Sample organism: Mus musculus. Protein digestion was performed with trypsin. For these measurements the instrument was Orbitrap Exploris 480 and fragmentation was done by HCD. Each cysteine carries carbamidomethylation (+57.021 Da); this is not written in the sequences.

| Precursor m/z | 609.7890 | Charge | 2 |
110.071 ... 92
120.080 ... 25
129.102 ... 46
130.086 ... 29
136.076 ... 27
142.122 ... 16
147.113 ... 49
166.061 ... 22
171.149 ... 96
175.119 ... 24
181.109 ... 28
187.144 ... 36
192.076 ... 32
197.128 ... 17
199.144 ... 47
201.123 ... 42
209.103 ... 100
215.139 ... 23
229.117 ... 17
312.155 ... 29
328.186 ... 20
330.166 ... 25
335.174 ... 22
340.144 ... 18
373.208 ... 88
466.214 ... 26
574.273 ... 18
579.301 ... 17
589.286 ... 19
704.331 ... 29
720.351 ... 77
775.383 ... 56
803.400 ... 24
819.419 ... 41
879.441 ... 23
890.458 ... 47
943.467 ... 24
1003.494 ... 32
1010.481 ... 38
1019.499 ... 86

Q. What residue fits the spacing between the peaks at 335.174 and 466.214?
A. The distance between the peaks is 131.040, which fits the residue mass of methionine (M), 131.040.

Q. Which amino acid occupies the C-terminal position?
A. K, that is, lysine.

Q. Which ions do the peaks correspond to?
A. 110.071 [immonium H]; 129.102 [y1-H2O]; 130.086 [y1-NH3]; 147.113 [y1]; 181.109 [a2]; 209.103 [b2]; 335.174 [y3]; 340.144 [b3]; 466.214 [y4]; 574.273 [y10^2]; 579.301 [y5]; 879.441 [y8]; 1010.481 [y9]

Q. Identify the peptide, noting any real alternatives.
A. AHMNSVLMGMK (prob. 0.90)

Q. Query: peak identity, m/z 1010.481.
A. m/z 1010.481 is due to y9, that is, the last 9 residues (MNSVLMGMK), charge 1+.